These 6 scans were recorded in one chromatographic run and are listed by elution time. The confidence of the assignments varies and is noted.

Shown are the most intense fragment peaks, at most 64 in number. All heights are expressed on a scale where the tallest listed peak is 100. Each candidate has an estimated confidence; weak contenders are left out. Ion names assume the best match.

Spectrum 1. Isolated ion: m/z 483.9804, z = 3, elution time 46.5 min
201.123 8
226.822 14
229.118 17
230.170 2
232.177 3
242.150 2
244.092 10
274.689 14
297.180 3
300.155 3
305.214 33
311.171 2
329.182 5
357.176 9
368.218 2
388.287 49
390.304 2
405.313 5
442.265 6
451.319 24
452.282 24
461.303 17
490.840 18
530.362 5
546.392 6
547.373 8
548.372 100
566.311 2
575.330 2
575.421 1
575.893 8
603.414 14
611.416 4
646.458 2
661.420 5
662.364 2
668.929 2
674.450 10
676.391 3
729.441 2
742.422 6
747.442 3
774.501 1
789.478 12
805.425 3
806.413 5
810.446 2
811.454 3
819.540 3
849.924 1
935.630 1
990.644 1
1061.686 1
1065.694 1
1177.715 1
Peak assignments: y_1 451.319, y_2 548.372, y_2++ 274.689, y_3++ 490.840, y_5++ 575.893, y_6++ 611.416, y_7++ 668.929, b_2 229.118, b_3 300.155, b_4 357.176, y_2-H2O 530.362, a_2 201.123, a_4 329.182, AGL internal 242.150, DAG internal 244.092, LK(+304.21) internal 546.392, GLK(+304.21) internal 603.414, AGLK(+304.21) internal 674.450, tag ion 305.214
Peptide matches:
1. LDAGLK(+304.21)PK(+304.21) (confidence 0.99)

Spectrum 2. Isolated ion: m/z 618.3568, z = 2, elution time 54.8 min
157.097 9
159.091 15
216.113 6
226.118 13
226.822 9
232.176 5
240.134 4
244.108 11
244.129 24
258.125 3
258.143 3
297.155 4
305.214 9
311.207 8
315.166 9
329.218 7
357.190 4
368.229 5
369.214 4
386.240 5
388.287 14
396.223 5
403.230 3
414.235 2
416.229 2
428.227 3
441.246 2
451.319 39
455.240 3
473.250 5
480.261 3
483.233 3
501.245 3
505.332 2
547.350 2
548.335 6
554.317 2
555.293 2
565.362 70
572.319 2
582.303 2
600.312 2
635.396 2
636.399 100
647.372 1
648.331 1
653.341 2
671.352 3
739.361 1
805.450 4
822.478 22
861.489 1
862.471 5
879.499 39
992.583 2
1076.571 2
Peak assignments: y_1 451.319, y_2 565.362, y_3 636.399, y_4 822.478, y_5 879.499, y_6 992.583, b_2 157.097, b_3 244.129, b_5 414.235, b_6 600.312, b_7 671.352, y_2-H2O 547.350, y_2-NH3 548.335, y_4-NH3 805.450, y_4-NH3++ 403.230, y_5-NH3 862.471, b_3-H2O 226.118, b_5-H2O 396.223, b_6-H2O 582.303, b_7-H2O 653.341, a_5 386.240, a_6 572.319, GW-CO internal 216.113, GSL-H2O internal 240.134, GW internal 244.108, WA internal 258.125, GSL internal 258.143, GSLG internal 315.166, LGW internal 357.190, LGWA internal 428.227, W immonium 159.091, tag ion 305.214
Peptide matches:
1. VGSLGWANK(+304.21) (confidence 0.99)

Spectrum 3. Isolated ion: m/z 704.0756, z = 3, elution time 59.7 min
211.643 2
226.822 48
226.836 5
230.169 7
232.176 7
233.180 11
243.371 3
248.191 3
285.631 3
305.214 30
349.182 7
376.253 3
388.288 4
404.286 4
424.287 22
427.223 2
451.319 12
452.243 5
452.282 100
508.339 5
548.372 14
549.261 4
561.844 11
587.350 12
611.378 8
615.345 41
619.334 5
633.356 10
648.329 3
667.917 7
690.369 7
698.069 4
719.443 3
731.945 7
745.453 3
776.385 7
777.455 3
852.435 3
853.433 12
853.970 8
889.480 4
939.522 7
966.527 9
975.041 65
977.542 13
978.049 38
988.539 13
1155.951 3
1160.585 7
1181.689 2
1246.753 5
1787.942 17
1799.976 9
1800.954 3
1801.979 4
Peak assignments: y_3 349.182, y_5 549.261, y_6 648.329, y_7 776.385, y_8 889.480, y_9 988.539, y_11 1160.585, y_13++ 853.970, b_1 404.286, b_5++ 561.844, b_6++ 611.378, b_7++ 667.917, b_8++ 731.945, prec-H2O+++ 698.069, tag ion 305.214
Peptide matches:
1. (+304.21)-VNK(+304.21)GDVIQVAESSR (confidence 0.90)

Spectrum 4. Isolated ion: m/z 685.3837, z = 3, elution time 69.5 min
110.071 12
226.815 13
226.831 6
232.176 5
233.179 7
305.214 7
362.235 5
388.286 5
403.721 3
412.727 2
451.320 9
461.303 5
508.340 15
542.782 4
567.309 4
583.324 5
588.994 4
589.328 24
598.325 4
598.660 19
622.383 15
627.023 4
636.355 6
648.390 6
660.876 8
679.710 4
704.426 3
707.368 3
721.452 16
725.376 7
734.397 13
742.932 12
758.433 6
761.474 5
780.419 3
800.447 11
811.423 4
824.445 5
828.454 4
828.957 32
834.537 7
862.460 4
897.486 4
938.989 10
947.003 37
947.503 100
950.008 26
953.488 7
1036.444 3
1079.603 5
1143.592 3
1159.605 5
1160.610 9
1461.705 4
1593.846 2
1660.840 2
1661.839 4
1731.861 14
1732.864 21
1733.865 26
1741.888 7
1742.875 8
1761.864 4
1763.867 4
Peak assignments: nothing assigned
Peptide matches: unknown

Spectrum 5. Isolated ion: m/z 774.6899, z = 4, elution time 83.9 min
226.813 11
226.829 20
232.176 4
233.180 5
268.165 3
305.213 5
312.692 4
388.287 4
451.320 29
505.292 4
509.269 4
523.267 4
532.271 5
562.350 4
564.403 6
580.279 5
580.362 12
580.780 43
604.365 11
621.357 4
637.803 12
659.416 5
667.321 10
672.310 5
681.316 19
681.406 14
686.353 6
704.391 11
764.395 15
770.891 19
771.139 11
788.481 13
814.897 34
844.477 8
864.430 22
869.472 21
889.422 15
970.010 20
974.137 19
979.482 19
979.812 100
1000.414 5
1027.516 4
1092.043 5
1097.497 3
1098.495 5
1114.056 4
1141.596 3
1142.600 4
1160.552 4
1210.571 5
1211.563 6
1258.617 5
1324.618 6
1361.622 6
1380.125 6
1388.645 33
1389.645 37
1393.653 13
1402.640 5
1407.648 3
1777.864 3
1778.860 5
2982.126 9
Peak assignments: y_1 451.320, y_6++ 659.416, b_2 505.292, b_3 604.365, b_5 788.481, tag ion 305.213
Peptide matches:
1. (+304.21)-EAVLAFN(+0.98)GDVQVETFSSLK(+304.21)K(+304.21) (confidence 0.50)
2. something unlisted (confidence 0.50)

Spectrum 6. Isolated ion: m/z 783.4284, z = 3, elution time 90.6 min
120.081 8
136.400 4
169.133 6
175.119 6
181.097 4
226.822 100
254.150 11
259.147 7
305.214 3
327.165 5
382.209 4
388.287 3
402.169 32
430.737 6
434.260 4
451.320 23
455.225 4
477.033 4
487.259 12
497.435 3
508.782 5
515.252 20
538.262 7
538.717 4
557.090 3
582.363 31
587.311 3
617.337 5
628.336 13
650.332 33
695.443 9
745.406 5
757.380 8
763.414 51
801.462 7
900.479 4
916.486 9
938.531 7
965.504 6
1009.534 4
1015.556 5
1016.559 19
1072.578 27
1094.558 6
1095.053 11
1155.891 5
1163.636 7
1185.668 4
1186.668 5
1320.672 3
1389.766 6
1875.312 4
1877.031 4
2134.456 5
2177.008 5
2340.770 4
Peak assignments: y_1 175.119, y_5 617.337, y_7 801.462, y_8 916.486, y_9 1015.556, y_10 1072.578, y_11 1185.668, y_13 1389.766, b_1 434.260, b_3 650.332, b_4 763.414, b_7 1016.559, b_8 1163.636, b_4-H2O 745.406, PVG internal 254.150, F immonium 120.081, tag ion 305.214, y_11 iso1 1186.668
Peptide matches:
1. (+304.21)-ETDLPVGFIGVDALYS(-18.01)PIR (confidence 0.85)
2. something unlisted (confidence 0.15)

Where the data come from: Digested with trypsin. The peptides were measured on Orbitrap Fusion Lumos.